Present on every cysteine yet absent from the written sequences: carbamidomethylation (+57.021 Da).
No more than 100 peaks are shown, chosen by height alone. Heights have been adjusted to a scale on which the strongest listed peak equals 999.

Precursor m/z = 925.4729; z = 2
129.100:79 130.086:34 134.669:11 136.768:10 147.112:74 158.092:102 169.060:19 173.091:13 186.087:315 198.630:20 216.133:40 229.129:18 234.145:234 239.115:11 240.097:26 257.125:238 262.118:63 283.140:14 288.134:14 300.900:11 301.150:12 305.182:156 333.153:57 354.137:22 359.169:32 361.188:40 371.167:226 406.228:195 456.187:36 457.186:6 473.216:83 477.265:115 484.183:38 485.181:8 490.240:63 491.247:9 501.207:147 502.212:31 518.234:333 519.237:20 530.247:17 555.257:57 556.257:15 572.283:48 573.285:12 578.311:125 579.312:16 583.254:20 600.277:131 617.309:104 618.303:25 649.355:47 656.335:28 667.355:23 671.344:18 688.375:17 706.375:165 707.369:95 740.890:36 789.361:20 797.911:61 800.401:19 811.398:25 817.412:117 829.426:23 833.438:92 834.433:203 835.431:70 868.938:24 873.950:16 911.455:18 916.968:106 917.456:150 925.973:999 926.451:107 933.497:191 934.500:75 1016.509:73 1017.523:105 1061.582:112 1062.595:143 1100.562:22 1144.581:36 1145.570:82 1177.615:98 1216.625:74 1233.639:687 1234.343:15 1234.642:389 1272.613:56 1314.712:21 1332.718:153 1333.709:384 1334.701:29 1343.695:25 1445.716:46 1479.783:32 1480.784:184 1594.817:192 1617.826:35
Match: NAANFVGDKVQGATATASK, confident
PTMs: none
Mass error: -0.9 ppm
Bond coverage: 16 of 18
Source protein: Glucose-repressible protein (SMACR_02601, A0A8S9A659)
Protein positions: 6-24
Measured neutral mass: 1848.931 Da
Fragment matches: y13 (1233.639); y13 isotope (1234.642); b5 (518.234); b2 (186.087); b3 (257.125); y2 (234.145); b4 (371.167); y9 (834.433); y4 (406.228); y10 (933.497); y8 (706.375); y3 (305.182); y14 (1332.718); b9 (917.456); b5-NH3 (501.207); y11 isotope (1062.595); b6-NH3 (600.277); y6 (578.311); y9-NH3 (817.412); y5 (477.265); y11 (1061.582); p-NH3++ (916.968); b6 (617.309); a2 (158.092); y1-H2O (129.100); y10 isotope (934.500); y13-NH3 (1216.625); y1 (147.112); b10 (1016.509); y9 isotope (835.431); internal NF (262.118); a5 (490.240); internal ANF (333.153); b13 (1272.613); y7 (649.355); internal NFV (361.188); y2-H2O (216.133); b11 (1144.581); y1-NH3 (130.086); y15 (1479.783); b5-NH3 isotope (502.212); b3-NH3 (240.097); b4-NH3 (354.137); y14-H2O (1314.712); b5 isotope (519.237); b8 (789.361); b2-NH3 (169.060); b17-NH3++ (800.401); a3 (229.129); y8-H2O (688.375); y6 isotope (579.312); internal AT (173.091); internal GDK (301.150); b3-H2O (239.115); a5 isotope (491.247)

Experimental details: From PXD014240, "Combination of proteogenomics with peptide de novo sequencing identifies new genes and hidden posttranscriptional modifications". Material from Sordaria macrospora was analysed. Recorded for this sample: strain: R19027 (wild type); genotype: wild type; genome: PRJNA391581; material: mycelium; time: 7 days; medium: BMM liquid medium; method: trypsin digestion, pH 8. Enzymatic digestion was performed using trypsin.